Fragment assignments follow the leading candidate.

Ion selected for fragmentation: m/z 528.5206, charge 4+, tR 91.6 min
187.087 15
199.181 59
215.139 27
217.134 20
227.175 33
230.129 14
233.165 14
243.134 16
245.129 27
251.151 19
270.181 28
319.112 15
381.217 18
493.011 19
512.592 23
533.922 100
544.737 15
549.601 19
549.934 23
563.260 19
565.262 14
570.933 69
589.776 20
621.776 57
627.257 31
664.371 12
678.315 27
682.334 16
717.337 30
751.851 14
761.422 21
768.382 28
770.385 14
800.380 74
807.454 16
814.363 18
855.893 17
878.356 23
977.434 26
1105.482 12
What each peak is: 627.257: y5; 878.356: y8 +GGH; 977.434: y9 +V; 1105.482: y10 +Q; 621.776: y11^2 +H; 678.315: y12^2 +I; 751.851: y13^2 +F; 800.380: y14^2 +P; 533.922: y14^3; 270.181: b3 +GVL; 563.260: y5-CH4SO; 814.363: y8-CH4SO; 544.737: y10-NH3^2; 589.776: y11-CH4SO^2; 768.382: y14-CH4SO^2; 855.893: y15-H2O^2; 199.181: int(LL-CO); 215.139: int(LE-CO); 217.134: int(PF-CO); 227.175: int(LL); 243.134: int(LE); 245.129: int(PF); 251.151: int(IH)
Hits:
#1 GVLLEPFIHQVGGHSSM[Oxidation]MR | 0.60
#2 GVLLEPFIHQVGGHSSMM[Oxidation]R | 0.40
From protein: Inositol hexakisphosphate kinase 1 (IP6K1, Q92551)
Protein positions: 23-41
Protein's organism: Homo sapiens
Precursor neutral mass: 2110.053 Da

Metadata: Sampled organism(s): Homo sapiens. Recorded for this sample: run type: fraction series; material: cell lysate tryptic digest; method: 2D SCX-RP UHPLC-MS/MS, long gradients; fraction: SCX 500 mM salt step. The protease here was trypsin. The data were collected using HCD fragmentation.